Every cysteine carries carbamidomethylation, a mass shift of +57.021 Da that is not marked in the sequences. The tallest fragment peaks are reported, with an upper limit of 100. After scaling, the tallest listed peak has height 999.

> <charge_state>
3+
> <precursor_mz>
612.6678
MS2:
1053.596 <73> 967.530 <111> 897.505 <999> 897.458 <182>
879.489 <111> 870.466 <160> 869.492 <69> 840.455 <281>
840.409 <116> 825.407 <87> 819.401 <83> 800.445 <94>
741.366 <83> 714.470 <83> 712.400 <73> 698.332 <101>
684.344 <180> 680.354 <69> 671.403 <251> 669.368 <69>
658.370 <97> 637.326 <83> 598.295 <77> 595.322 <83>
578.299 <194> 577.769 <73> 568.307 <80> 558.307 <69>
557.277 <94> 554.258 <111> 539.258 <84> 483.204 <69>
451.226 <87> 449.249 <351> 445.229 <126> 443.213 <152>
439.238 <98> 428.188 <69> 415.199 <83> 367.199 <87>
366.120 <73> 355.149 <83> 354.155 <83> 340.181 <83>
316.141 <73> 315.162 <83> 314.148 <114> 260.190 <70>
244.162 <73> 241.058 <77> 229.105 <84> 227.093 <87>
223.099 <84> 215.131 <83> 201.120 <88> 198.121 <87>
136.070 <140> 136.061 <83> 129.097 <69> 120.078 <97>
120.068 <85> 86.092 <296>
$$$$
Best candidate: AIEEIAGVGVPELINSPK, fairly confident, 90%
Elemental formula: C82H138N20O27; Calculated monoisotopic mass: 1835.0040 Da; Error: -12.2 ppm; Intensity explained: 38%; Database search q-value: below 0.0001; Taxon: Homo sapiens
Marked peaks: y2 at 244.162, int. INS at 315.162, b4 at 443.213, y4 at 445.229, y8(2+) at 449.249, y11-NH3(2+) at 568.307, y6 at 671.403, b7 at 684.344, y7 at 800.445, b9 at 840.455, y8-H2O at 879.489, y8 at 897.505, y10 at 1053.596

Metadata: Sample origin: Homo sapiens. Tryptic digest of 4 µg cell lysate injected directly onto a 2 m, 100 µm i.d. monolithic silica C18 capillary column; 8 h gradient at 500 nL/min; TripleTOF 5600; triplicate measurements. The sample: strain: induced pluripotent stem cell line 606A1, passage 46; material: cell lysate. Digestion of the proteins employed trypsin. The instrument used was TripleTOF 5600.